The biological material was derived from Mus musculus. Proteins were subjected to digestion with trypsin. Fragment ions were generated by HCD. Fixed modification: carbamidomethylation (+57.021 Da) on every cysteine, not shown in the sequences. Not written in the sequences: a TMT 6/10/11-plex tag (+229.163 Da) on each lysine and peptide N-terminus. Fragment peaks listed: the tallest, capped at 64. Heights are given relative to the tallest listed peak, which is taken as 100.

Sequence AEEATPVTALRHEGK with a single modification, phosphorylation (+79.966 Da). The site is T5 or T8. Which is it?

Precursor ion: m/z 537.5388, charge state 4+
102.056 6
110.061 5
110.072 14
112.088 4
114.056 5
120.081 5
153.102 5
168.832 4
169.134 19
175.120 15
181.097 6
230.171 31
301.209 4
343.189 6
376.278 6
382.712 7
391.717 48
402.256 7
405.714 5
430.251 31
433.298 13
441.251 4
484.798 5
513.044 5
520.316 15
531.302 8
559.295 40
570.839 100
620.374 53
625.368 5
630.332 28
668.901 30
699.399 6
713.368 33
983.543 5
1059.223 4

The modified residue is T5: AEEAT(ph)PVTALRHEGK. y(8) 2+ at 570.839, y(9) 2+ at 620.374 and y(10) 2+ at 668.901 can be explained by T5 but not by T8.

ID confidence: 0.99
Identified fragments:
102.056,immonium E
110.072,immonium H
112.088,immonium R-NH3
230.171,cleaved tag
301.209,b(1)
376.278,y(1)
402.256,a(2)
430.251,b(2)
433.298,y(2)
484.798,y(6) 2+
513.044,parent-H3PO4 4+
520.316,y(7) 2+
531.302,a(3)
559.295,b(3)
570.839,y(8) 2+
620.374,y(9) 2+
630.332,b(4)
668.901,y(10) 2+
699.399,y(4)
713.368,b(5)-H3PO4